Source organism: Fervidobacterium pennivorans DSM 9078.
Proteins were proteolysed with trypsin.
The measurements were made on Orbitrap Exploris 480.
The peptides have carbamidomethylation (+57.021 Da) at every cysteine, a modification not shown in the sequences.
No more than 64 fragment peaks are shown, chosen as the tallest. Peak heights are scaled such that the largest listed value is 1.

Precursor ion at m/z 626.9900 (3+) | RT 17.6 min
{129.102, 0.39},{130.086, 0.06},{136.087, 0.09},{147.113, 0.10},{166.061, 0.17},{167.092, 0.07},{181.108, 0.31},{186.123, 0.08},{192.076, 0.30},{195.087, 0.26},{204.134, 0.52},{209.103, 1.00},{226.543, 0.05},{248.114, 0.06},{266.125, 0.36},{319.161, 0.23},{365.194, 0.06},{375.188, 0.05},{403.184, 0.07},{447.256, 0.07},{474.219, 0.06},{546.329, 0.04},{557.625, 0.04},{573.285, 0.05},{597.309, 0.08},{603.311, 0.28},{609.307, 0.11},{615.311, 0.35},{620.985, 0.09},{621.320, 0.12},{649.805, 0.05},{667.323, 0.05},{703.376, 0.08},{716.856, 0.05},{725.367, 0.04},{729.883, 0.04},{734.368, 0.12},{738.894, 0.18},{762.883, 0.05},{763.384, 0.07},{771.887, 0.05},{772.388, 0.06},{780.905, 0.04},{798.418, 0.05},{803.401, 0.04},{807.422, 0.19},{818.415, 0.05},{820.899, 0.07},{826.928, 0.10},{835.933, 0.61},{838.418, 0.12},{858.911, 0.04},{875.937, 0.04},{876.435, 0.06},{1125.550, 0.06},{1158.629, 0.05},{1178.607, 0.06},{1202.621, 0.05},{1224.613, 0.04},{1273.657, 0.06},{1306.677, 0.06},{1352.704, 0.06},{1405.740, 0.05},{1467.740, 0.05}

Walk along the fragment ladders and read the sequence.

The precursor at m/z 626.9900 with charge 3+ has a neutral mass of 1877.948 Da.

The y ions, taken from the C-terminus, build up from water plus a proton (19.018):
y1 147.113: +128.095 = K
y2 204.134: +57.021 = G
y3 319.161: +115.027 = D
y4 447.256: +128.095 = K
y5 546.329: +99.073 = V
y? 1178.607: +632.278 = a stretch of undetermined residues
y? 1306.677: +128.070 = Q
y? 1405.740: +99.063 = V
From the last y ion up to MH+: 473.22 = a stretch of undetermined residues

b series, read from the N-terminus, beginning at a proton (1.007):
b2 209.103: +208.096 = a mass that would fit A + H
b3 266.125: +57.022 = G
b4 403.184: +137.059 = H
b5 474.219: +71.035 = A
b6 573.285: +99.066 = V
b8 772.388: +199.103 = a mass that would fit A + Q

From b 772.388, y 1178.607 and the neutral mass: 71.03 = A
From b 772.388, y 546.329 and the neutral mass: 561.25 = a stretch of undetermined residues

Partial sequence: <208.096>GHAVQA<561.25>VKDGK.

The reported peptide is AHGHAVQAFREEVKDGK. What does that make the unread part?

Gap 208.096 -> AH (208.096)
Gap 561.25 -> FREE (561.255)
Its calculated mass is 1877.950 Da, and the precursor gives 1877.948.

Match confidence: secure, 99%
Fragment annotation:
* 129.102 = y1-H2O
* 130.086 = y1-NH3
* 147.113 = y1
* 167.092 = int(HG-CO)
* 181.108 = a2
* 186.123 = y2-H2O
* 195.087 = int(HG)
* 204.134 = y2
* 209.103 = b2
* 248.114 = b3-H2O
* 266.125 = b3
* 319.161 = y3
* 365.194 = int(GHAV)
* 375.188 = a4
* 403.184 = b4
* 447.256 = y4
* 474.219 = b5
* 546.329 = y5
* 557.625 = y15(3+)
* 573.285 = b6
* 603.311 = y16(3+)
* 620.985 = precursor-H2O(3+)
* 621.320 = precursor-NH3(3+)
* 667.323 = b12(2+)
* 703.376 = y12(2+)
* 716.856 = b13(2+)
* 729.883 = y13-H2O(2+)
* 738.894 = y13(2+)
* 772.388 = b8
* 780.905 = b14(2+)
* 798.418 = y14-H2O(2+)
* 807.422 = y14(2+)
* 826.928 = y15-H2O(2+)
* 835.933 = y15(2+)
* 838.418 = b15(2+)
* 1178.607 = y10
* 1306.677 = y11
* 1405.740 = y12